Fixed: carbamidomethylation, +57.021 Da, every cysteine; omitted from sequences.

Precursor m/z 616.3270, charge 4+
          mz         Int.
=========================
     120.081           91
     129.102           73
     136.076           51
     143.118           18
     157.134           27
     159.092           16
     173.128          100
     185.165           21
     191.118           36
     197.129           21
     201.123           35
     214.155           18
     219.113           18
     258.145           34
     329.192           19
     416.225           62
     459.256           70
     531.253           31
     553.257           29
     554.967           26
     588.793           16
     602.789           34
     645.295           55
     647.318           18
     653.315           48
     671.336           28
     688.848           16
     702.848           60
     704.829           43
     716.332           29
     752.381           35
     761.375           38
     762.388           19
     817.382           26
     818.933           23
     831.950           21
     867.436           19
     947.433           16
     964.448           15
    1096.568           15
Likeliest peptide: QLYNKYPDAVATWLKPDPSQK
Conf.: 0.60
Precursor neutral mass: 2461.279 Da
Annotation: y1-H2O 129.102, y4 459.256, imm Y 136.076, y6-H2O 653.315, y2-NH3 258.145, y6 671.336, a2 214.155, imm W 159.092

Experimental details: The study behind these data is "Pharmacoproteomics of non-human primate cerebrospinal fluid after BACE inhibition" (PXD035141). The sample comes from Macaca mulatta. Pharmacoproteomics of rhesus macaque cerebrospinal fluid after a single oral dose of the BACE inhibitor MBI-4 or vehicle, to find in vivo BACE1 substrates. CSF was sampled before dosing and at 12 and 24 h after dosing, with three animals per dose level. Experimental condition: material: cerebrospinal fluid. The peptides come from proteins digested with trypsin. The instrument in this experiment was Q Exactive; ions were fragmented by HCD.